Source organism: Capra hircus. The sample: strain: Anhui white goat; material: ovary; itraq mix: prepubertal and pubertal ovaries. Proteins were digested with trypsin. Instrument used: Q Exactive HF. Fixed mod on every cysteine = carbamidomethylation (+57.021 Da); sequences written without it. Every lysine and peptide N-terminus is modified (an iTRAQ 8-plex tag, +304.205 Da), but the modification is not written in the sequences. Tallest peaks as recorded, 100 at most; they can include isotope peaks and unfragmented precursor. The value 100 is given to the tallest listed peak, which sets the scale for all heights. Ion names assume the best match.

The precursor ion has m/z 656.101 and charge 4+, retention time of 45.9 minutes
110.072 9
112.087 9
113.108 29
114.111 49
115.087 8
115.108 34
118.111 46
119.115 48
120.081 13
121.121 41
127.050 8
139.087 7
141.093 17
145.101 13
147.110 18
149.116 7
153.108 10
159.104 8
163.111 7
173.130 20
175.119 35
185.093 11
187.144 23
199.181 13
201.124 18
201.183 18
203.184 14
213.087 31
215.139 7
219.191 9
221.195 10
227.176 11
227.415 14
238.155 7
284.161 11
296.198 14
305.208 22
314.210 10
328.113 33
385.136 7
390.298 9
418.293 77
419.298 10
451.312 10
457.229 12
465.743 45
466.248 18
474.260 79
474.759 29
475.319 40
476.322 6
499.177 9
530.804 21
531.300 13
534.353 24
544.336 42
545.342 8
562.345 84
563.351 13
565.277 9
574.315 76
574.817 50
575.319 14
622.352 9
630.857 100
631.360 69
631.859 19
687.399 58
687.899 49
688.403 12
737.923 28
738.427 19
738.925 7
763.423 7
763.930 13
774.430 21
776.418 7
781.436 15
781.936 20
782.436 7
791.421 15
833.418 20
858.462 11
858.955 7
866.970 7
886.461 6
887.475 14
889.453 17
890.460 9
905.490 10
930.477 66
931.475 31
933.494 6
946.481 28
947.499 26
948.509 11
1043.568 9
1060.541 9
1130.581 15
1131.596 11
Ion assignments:
y1 +R	175.119
y4 +PTT	474.260
y7 3+ +GYR	284.161
y8 +P	947.499
y9 2+ +L	530.804
y10 2+ +S	574.315
y11 2+ +L	630.857
y12 2+ +L	687.399
y13 2+ +T	737.923
y14 2+ +S	781.436
y16 2+ +GN	866.970
b1 +L	418.293
b2 +G	475.319
b3 +S	562.345
b5 +PD	774.430
b6 +D	889.453
b7 +G	946.481
b8 +N	1060.541
y6-NH3	776.418
y7-NH3	833.418
y8-NH3	930.477
y8-NH3 2+	465.743
y9-NH3	1043.568
y10-NH3	1130.581
y11-NH3 2+	622.352
y16-NH3 2+	858.462
b3-H2O	544.336
a1	390.298
a3	534.353
LS-CO internal	173.130
SP internal	185.093
TL-CO internal	187.144
LL-CO internal	199.181
LS internal	201.124
PD internal	213.087
TL internal	215.139
LL internal	227.176
LLS-H2O internal	296.198
LLS internal	314.210
PDD internal	328.113
PDDG internal	385.136
PDDGN internal	499.177
imm(R-NH3)	112.087
reporter	113.108
reporter	114.111
reporter	115.108
reporter	118.111
reporter	119.115
reporter	121.121
b1 M+1	419.298
y8-NH3 2+ M+1	466.248
b2 M+1	476.322
b3-H2O M+1	545.342
b3 M+1	563.351
y10 2+ M+1	574.817
y10 2+ M+2	575.319
y11 2+ M+1	631.360
y11 2+ M+2	631.859
y12 2+ M+1	687.899
y12 2+ M+2	688.403
y13 2+ M+1	738.427
y13 2+ M+2	738.925
y14 2+ M+1	781.936
y14 2+ M+2	782.436
b6 M+1	890.460
y8-NH3 M+1	931.475
y8 M+1	948.509
Proposed peptide: LGSPDDGNSTLLSLPGYRPTTR (prob. 99%)
Molecular formula: C106[13C]7H185N32[15N]O38; Intensity explained: 83%; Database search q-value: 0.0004